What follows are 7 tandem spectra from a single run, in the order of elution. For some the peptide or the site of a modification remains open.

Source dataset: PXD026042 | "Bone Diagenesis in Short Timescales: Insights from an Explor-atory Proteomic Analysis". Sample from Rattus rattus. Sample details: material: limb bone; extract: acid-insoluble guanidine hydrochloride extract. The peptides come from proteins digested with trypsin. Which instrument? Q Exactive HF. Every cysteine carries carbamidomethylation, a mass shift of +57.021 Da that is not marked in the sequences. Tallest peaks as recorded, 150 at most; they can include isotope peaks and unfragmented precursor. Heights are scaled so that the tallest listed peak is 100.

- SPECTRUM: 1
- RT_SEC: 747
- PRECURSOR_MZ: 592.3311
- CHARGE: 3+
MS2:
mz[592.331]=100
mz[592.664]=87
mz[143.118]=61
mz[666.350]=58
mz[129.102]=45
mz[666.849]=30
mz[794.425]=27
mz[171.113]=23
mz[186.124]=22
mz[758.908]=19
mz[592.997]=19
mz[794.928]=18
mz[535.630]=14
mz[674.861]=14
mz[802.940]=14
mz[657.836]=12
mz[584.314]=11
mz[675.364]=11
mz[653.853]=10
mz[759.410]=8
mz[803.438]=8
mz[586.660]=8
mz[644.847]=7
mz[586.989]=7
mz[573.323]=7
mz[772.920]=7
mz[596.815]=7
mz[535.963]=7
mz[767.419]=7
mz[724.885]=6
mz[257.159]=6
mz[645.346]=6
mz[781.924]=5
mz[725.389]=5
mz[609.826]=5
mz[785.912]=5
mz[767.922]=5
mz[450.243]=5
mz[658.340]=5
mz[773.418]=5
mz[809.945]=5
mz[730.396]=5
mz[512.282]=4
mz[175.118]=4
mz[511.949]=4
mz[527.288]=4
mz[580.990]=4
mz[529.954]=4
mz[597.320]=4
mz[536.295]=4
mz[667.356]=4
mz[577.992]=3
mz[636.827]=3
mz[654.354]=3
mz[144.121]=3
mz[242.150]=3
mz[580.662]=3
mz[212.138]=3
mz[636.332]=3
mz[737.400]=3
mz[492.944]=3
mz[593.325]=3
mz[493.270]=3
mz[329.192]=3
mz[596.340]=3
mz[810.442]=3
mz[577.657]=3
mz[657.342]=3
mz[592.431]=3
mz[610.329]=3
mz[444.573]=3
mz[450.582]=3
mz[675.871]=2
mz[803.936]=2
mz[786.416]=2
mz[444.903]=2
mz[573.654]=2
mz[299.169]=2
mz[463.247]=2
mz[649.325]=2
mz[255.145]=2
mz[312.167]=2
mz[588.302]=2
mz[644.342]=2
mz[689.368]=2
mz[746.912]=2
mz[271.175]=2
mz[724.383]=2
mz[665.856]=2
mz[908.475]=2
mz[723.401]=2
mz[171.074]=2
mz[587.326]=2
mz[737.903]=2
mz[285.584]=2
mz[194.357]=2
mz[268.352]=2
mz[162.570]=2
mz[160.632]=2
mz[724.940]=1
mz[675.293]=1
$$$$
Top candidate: GIAGKP[Oxidation]GPRGQRGPTGPR - favoured, 65%
Peak identities: [(175.118, "y1 +R"), (329.192, "y3 +GP"), (527.288, "y5 +PT"), (584.314, "y6 +G"), (463.247, "y9^2+ +GQR"), (674.861, "y13^2+"), (767.419, "y15^2+ +GK"), (511.949, "y15^3+"), (802.940, "y16^2+ +A"), (535.630, "y16^3+"), (573.323, "y17^3+ +I"), (171.113, "b2 +GI"), (242.150, "b3 +A"), (299.169, "b4 +G"), (596.340, "b12^2+"), (255.145, "y2-17"), (312.167, "y3-17"), (908.475, "y9-17"), (609.826, "y12-17^2+"), (665.856, "y13-18^2+"), (666.350, "y13-17^2+"), (730.396, "y14-17^2+"), (758.908, "y15-17^2+"), (794.425, "y16-17^2+"), (143.118, "a2"), (271.175, "a4"), (586.660, "p-17^3+"), (592.331, "p^3+"), (171.074, "P[Oxidation]G internal"), (186.124, "GK internal"), (257.159, "AGK internal"), (144.121, "a2 M+1"), (512.282, "y15^3+ M+1"), (535.963, "y16^3+ M+1"), (536.295, "y16^3+ M+2"), (573.654, "y17^3+ M+1"), (592.664, "p^3+ M+1"), (592.997, "p^3+ M+2"), (610.329, "y12-17^2+ M+1"), (666.849, "y13-17^2+ M+1"), (667.356, "y13-17^2+ M+2"), (675.364, "y13^2+ M+1"), (675.871, "y13^2+ M+2"), (759.410, "y15-17^2+ M+1"), (767.922, "y15^2+ M+1"), (794.928, "y16-17^2+ M+1"), (803.438, "y16^2+ M+1"), (803.936, "y16^2+ M+2")]

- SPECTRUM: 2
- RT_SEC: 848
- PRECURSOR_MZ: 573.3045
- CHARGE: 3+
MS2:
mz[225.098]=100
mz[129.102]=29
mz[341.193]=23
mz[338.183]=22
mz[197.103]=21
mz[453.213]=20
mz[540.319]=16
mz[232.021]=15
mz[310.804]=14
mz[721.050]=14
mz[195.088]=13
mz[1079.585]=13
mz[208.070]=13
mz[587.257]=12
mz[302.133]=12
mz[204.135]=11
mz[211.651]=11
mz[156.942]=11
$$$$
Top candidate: SHIDVSPGSAQVKAHGK - probable, 90%
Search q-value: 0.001
Specificity: one end was not made by the enzyme
Peak identities: [(204.135, "y2 +GK"), (341.193, "y3 +H"), (540.319, "y5 +KA"), (1079.585, "y11"), (225.098, "b2 +SH"), (338.183, "b3 +I"), (453.213, "b4 +D"), (129.102, "y1-18"), (197.103, "a2"), (195.088, "HG internal"), (302.133, "DVS internal")]

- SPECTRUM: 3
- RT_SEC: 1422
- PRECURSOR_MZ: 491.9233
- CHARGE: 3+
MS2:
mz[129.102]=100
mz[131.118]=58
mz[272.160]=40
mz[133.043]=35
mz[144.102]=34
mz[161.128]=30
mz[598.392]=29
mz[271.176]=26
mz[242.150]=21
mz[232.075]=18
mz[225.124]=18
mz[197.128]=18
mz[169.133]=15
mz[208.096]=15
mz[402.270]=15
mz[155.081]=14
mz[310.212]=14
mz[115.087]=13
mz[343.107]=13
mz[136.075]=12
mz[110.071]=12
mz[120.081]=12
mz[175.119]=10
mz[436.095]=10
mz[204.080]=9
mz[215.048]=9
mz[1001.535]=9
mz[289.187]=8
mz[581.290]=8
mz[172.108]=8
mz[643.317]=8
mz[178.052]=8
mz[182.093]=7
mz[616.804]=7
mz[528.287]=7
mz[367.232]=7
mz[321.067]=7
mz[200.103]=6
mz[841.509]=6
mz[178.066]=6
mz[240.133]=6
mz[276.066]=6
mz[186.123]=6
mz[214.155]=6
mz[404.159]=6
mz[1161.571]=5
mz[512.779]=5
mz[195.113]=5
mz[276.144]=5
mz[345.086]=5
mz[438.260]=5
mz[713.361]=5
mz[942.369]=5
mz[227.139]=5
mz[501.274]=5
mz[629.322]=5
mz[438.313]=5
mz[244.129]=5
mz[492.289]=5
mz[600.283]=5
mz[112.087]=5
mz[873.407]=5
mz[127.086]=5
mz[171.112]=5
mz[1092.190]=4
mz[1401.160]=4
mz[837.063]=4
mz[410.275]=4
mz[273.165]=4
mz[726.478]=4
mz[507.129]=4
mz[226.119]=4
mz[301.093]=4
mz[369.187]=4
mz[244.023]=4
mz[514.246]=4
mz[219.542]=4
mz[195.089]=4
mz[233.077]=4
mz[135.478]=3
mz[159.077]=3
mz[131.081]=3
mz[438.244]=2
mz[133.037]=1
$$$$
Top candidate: unidentified

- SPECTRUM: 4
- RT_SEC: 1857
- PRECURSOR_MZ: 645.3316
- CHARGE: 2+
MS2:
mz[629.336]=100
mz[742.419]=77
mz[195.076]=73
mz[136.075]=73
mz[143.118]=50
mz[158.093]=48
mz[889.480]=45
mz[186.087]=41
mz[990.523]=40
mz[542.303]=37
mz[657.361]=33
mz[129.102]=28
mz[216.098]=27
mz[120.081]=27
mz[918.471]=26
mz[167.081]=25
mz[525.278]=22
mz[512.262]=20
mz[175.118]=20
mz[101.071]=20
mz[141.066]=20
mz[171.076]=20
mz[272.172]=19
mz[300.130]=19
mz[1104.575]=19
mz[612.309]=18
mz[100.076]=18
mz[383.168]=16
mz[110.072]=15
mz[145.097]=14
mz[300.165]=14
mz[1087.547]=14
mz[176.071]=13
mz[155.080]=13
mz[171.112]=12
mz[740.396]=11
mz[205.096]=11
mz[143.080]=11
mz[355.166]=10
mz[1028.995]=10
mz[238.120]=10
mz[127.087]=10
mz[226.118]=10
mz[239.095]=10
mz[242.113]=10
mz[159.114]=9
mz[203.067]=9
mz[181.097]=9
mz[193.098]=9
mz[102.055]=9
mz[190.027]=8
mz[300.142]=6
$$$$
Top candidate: NANTFISPQQR[Methyl] - uncertain, 40%
Peak identities: [(542.303, "y4"), (629.336, "y5 +S"), (742.419, "y6 +I"), (889.480, "y7 +F"), (990.523, "y8 +T"), (1104.575, "y9 +N"), (186.087, "b2 +NA"), (300.130, "b3 +N"), (300.165, "y2-17"), (525.278, "y4-17"), (612.309, "y5-17"), (1087.547, "y9-17"), (383.168, "b4-18"), (158.093, "a2"), (216.098, "NT internal"), (226.118, "PQ internal"), (101.071, "Q immonium"), (120.081, "F immonium")]

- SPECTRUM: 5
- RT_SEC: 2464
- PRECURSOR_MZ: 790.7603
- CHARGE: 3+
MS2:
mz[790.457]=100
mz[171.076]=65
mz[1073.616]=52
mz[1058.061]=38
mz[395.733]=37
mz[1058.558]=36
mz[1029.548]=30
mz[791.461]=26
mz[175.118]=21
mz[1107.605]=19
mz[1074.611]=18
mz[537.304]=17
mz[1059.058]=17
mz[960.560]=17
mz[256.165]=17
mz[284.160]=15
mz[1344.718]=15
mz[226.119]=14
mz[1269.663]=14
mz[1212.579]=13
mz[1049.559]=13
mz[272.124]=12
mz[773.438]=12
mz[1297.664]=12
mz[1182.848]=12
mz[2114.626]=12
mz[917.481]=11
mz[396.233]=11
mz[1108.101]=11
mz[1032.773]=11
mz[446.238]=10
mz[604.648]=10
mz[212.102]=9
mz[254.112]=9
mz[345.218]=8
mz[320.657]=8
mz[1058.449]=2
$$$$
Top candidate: GVVGPQGARGFP[Oxidation]GTP[Oxidation]GLP[Oxidation]GFKGIR - outside chance, 35%
Peak identities: [(175.118, "y1 +R"), (345.218, "y3 +GI"), (395.733, "y7^2+"), (960.560, "y9 +GL"), (1073.616, "y10 +P[Oxidation]"), (537.304, "y10^2+"), (1344.718, "y13 +P[Oxidation]GT"), (1029.548, "y20^2+"), (1058.061, "y21^2+ +G"), (1107.605, "y22^2+ +V"), (256.165, "b3 +GVV"), (1297.664, "b14"), (773.438, "y7-17"), (1049.559, "y21-17^2+"), (1269.663, "a14"), (171.076, "P[Oxidation]G internal"), (226.119, "PQ internal"), (254.112, "P[Oxidation]GT-18 internal"), (272.124, "P[Oxidation]GT internal"), (284.160, "P[Oxidation]GL internal"), (446.238, "P[Oxidation]GFK internal"), (396.233, "y7^2+ M+1"), (1058.558, "y21^2+ M+1"), (1059.058, "y21^2+ M+2"), (1074.611, "y10 M+1"), (1108.101, "y22^2+ M+1")]

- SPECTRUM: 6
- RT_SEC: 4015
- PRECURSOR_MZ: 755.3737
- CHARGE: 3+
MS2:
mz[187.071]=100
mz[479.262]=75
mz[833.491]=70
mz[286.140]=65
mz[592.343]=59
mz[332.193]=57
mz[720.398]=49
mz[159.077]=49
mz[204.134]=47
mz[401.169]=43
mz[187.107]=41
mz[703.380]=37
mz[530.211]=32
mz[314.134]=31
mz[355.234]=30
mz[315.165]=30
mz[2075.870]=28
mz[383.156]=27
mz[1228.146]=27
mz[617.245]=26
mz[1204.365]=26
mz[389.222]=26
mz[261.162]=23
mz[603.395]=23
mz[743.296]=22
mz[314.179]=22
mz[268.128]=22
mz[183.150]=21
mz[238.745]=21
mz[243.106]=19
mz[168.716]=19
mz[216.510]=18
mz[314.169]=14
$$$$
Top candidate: DAVSPTDSESSAGNILQLFQGK - probable, 90%
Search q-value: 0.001
Specificity: one end was not made by the enzyme
Peak identities: [(204.134, "y2 +GK"), (332.193, "y3 +Q"), (479.262, "y4 +F"), (592.343, "y5 +L"), (720.398, "y6 +Q"), (833.491, "y7 +L"), (187.071, "b2 +DA"), (286.140, "b3 +V"), (187.107, "y2-17"), (315.165, "y3-17"), (703.380, "y6-17"), (268.128, "b3-18"), (159.077, "a2"), (243.106, "AGN internal"), (261.162, "LF internal"), (314.134, "PTD internal"), (355.234, "ILQ internal"), (401.169, "SPTD internal"), (530.211, "PTDSE internal"), (617.245, "PTDSES internal")]

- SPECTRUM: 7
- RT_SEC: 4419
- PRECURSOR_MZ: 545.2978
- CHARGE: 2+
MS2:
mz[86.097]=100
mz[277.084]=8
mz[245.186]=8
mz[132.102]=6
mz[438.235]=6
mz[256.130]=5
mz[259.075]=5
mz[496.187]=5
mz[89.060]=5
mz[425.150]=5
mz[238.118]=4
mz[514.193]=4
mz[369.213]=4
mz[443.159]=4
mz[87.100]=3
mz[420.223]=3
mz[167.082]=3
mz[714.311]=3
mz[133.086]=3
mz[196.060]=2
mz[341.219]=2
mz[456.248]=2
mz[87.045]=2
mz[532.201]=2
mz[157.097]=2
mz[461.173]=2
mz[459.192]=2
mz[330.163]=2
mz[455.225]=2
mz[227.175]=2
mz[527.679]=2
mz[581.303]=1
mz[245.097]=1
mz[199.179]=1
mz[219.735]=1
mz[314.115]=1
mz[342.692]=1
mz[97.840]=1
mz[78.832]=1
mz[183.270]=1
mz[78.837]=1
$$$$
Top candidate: EM[Oxidation]PSALSILL - secure, 99%
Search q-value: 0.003
Specificity: one end was not made by the enzyme
Peak identities: [(132.102, "y1 +L"), (245.186, "y2 +L"), (277.084, "b2 +EM[Oxidation]"), (461.173, "b4 +PS"), (532.201, "b5 +A"), (227.175, "y2-18"), (259.075, "b2-18"), (443.159, "b4-18"), (514.193, "b5-18"), (714.311, "b7-18"), (238.118, "PSA-18 internal"), (245.097, "M[Oxidation]P internal"), (256.130, "PSA internal"), (369.213, "PSAL internal"), (456.248, "PSALS internal"), (86.097, "L/I immonium"), (87.100, "L/I immonium M+1")]